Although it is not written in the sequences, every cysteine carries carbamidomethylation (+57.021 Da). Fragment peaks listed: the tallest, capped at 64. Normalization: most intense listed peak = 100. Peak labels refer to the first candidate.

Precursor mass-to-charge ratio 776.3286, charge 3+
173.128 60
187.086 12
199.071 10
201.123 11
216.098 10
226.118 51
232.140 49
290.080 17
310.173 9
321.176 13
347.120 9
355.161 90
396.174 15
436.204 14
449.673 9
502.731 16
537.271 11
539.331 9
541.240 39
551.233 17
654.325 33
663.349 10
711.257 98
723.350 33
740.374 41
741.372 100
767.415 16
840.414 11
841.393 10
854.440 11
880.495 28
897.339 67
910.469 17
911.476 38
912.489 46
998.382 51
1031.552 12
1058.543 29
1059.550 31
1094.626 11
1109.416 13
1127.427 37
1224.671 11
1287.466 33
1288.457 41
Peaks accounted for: y3 +SSK 321.176 | y4 +D 436.204 | y5 +D 551.233 | y6 +C 711.257 | y7 +W 897.339 | y8 +T 998.382 | y9 +E 1127.427 | y10 +C 1287.466 | b2 +SL 201.123 | b7 854.440 | y9-H2O 1109.416 | b5-H2O 537.271 | b6-H2O 723.350 | a2 173.128 | int PQE 355.161 | int PQEW 541.240 | int PQEWL 654.325
First choice: SLPQEWLWCETWCDDSSK
Estimated probability: 99%
Lower-ranked matches: n/a
Elemental formula: C102H143N25O34S2 | Error: -1.3 ppm | Bonds covered: 10 of 17 | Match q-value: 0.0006 | From protein: UDP-glucose:glycoprotein glucosyltransferase (NEZAVI_LOCUS8455, A0A9P0HBH6) | Organism: Nezara viridula | Precursor neutral mass: 2325.964 Da | Residues whose order the peaks leave open: S1-L2, P3-L7, S16-K18

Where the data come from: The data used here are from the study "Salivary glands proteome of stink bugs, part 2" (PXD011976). Material from Nezara viridula was analysed. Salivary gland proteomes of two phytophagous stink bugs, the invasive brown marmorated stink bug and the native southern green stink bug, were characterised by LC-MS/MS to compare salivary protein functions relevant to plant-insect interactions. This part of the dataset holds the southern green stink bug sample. Protease for the digest: trypsin. Measured on Q Exactive Plus.